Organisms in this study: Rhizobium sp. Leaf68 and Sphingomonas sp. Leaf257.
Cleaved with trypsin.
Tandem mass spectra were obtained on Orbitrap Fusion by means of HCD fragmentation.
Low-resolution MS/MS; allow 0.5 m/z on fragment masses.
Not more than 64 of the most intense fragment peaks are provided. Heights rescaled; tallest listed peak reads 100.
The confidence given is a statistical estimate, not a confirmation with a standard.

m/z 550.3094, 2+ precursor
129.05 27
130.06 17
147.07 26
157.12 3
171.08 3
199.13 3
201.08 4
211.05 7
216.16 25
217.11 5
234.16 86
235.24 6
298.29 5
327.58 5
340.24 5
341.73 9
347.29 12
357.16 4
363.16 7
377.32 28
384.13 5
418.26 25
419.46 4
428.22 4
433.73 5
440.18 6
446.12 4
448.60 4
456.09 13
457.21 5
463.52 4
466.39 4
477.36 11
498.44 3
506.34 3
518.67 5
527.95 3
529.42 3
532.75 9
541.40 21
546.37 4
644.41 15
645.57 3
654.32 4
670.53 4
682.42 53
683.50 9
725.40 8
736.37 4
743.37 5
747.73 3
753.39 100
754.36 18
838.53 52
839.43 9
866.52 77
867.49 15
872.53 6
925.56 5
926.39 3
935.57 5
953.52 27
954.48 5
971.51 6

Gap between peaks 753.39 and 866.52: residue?
With a residue mass of 113.08, leucine or isoleucine (L/I) matches the gap of 113.13.

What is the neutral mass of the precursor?
Take the m/z, subtract 1.00728, multiply what remains by 2, and you get 1098.604 Da.

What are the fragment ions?
147.07 = y(1) +K | 234.16 = y(2) +S | 347.29 = y(3) +I | 418.26 = y(4) +A | 644.41 = y(6) +PE | 743.37 = y(7) +V | 872.53 = y(8) +E | 357.16 = b(3) +ARE | 682.42 = b(6) +VPE | 341.73 = b(6)^2 | 753.39 = b(7) +A | 377.32 = b(7)^2 | 866.52 = b(8) +I | 953.52 = b(9) +S | 477.36 = b(9)^2 | 129.05 = y(1)-H2O | 216.16 = y(2)-H2O | 211.05 = b(2)-NH3 | 340.24 = b(3)-NH3 | 736.37 = b(7)-NH3 | 935.57 = b(9)-H2O | 654.32 = a(6) | 838.53 = a(8) | 925.56 = a(9) | 541.40 = prec-H2O^2 | 419.46 = y(4)+i | 645.57 = y(6)+i | 683.50 = b(6)+i | 754.36 = b(7)+i | 867.49 = b(8)+i | 954.48 = b(9)+i

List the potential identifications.
AREVPEAISK (high)

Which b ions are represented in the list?
b3, b6, b7, b8 and b9.

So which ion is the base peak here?
What appears at m/z 753.39 is b(7), namely the first 7 residues (AREVPEA), charge 1+.

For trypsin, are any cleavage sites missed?
No cut occurred after R2, so the count is 1.

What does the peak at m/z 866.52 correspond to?
The signal at m/z 866.52 is annotated b(8): the first 8 residues (AREVPEAI), charge 1+.